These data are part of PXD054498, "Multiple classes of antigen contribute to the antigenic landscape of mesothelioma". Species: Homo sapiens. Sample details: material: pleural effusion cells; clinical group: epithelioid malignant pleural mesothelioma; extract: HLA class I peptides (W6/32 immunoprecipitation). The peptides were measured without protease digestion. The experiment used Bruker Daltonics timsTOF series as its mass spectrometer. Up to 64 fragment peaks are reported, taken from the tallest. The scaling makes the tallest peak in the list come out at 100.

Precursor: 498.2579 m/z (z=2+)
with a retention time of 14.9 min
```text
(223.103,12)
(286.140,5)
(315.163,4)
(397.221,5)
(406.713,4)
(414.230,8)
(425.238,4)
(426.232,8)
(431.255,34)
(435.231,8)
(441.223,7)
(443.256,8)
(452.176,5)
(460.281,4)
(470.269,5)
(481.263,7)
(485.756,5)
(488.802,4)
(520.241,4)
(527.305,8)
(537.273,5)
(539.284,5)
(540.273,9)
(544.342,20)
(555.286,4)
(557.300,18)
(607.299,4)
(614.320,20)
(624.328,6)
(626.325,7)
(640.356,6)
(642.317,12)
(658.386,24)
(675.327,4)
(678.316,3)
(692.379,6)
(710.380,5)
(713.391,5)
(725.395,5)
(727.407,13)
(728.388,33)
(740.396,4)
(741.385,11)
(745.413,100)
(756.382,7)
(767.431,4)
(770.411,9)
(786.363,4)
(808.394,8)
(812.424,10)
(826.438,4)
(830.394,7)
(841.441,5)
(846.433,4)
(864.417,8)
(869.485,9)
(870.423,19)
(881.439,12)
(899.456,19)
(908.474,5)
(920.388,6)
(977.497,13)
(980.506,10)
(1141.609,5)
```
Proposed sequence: SYSNIKNGL (0.99)
Formula: C43H70N12O15
Theoretical neutral mass: 994.5084 Da
Explained intensity: 44%
Bond coverage: 6 of 8
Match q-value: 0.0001
From protein: Protein transport protein Sec24D (SEC24D, O94855)
Neutral mass: 994.501 Da
Assignments:
```text
(223.103,12) (a(2))
(286.140,5) (y(3)-NH3)
(315.163,4) (int. SNI)
(397.221,5) (?)
(406.713,4) (?)
(414.230,8) (y(4)-NH3)
(425.238,4) (?)
(426.232,8) (?)
(431.255,34) (y(4))
(435.231,8) (?)
(441.223,7) (?)
(443.256,8) (int. SNIK)
(452.176,5) (b(4))
(460.281,4) (?)
(470.269,5) (int. NIKN)
(481.263,7) (?)
(485.756,5) (?)
(488.802,4) (?)
(520.241,4) (?)
(527.305,8) (?)
(537.273,5) (?)
(539.284,5) (?)
(540.273,9) (?)
(544.342,20) (y(5))
(555.286,4) (?)
(557.300,18) (?)
(607.299,4) (?)
(614.320,20) (?)
(624.328,6) (?)
(626.325,7) (?)
(640.356,6) (?)
(642.317,12) (?)
(658.386,24) (y(6))
(675.327,4) (?)
(678.316,3) (?)
(692.379,6) (?)
(710.380,5) (?)
(713.391,5) (?)
(725.395,5) (?)
(727.407,13) (y(7)-H2O)
(728.388,33) (y(7)-NH3)
(740.396,4) (?)
(741.385,11) (?)
(745.413,100) (y(7))
(756.382,7) (?)
(767.431,4) (?)
(770.411,9) (?)
(786.363,4) (?)
(808.394,8) (?)
(812.424,10) (?)
(826.438,4) (?)
(830.394,7) (?)
(841.441,5) (?)
(846.433,4) (?)
(864.417,8) (b(8))
(869.485,9) (?)
(870.423,19) (?)
(881.439,12) (?)
(899.456,19) (?)
(908.474,5) (y(8))
(920.388,6) (?)
(977.497,13) (?)
(980.506,10) (?)
(1141.609,5) (?)
```